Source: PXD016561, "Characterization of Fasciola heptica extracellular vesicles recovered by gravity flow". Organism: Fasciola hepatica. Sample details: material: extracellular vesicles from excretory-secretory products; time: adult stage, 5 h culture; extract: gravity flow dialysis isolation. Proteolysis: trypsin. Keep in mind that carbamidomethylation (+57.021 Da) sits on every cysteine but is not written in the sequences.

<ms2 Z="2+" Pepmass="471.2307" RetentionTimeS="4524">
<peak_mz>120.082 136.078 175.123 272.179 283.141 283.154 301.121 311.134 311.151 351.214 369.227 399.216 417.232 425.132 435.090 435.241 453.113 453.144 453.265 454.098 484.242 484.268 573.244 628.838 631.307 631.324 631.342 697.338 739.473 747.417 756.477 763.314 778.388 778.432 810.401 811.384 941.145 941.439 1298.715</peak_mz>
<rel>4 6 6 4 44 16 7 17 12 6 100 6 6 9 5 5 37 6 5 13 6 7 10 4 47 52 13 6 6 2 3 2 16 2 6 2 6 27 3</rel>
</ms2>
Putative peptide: YFFDPPR
Estimated probability: 0.98
Precursor mass error: +2.7 ppm
Cleavages seen: 4 of 6
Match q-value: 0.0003
Protein: Drug transporter (D915_007900, A0A2H1C1T4)
Residues: 249-255
Residues the ladder does not order: P5-R7
Interpreted peaks: y3 369.23 | y5 631.32 | a2 283.14 | b2 311.13 | y6 778.39 | b4 573.24 | y4 484.24 | y3-H2O 351.21 | Imm-Y 136.08 | Imm-F 120.08